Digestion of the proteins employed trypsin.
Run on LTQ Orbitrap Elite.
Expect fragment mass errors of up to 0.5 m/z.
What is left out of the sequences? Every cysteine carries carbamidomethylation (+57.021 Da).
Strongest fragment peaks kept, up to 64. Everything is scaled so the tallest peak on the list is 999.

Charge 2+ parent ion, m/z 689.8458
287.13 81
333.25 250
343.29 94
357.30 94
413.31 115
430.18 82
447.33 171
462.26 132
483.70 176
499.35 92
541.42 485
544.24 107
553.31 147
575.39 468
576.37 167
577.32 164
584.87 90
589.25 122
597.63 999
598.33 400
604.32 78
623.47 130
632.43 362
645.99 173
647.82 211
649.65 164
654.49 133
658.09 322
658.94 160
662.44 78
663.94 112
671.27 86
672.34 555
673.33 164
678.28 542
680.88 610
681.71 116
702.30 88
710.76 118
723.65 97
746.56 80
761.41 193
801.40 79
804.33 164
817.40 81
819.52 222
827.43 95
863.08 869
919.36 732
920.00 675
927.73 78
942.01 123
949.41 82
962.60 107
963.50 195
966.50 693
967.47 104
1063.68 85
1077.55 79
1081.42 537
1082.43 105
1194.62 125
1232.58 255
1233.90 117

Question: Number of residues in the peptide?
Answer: The peptide has 12 residues.

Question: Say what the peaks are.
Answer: y3 = 333.25 | y4 = 447.33 | y5 = 575.39 | y7 = 819.52 | y8 = 966.50 | y9 = 1081.42 | y9^2 = 541.42 | y10 = 1194.62 | y11^2 = 654.49 | b4 = 413.31 | b7 = 804.33 | b11 = 1232.58 | y4-17 = 430.18 | y7-18 = 801.40 | y8-17 = 949.41 | b6-18 = 671.27 | precursor-18^2 = 680.88 | y5+i = 576.37 | y8+i = 967.47 | y9+i = 1082.43

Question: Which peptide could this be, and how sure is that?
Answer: ALLDFEDKNGEK
Match confidence: 0.99
Other contenders: none in contention

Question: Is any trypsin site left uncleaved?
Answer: 1: after K8.

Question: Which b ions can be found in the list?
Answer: b4, b7 and b11.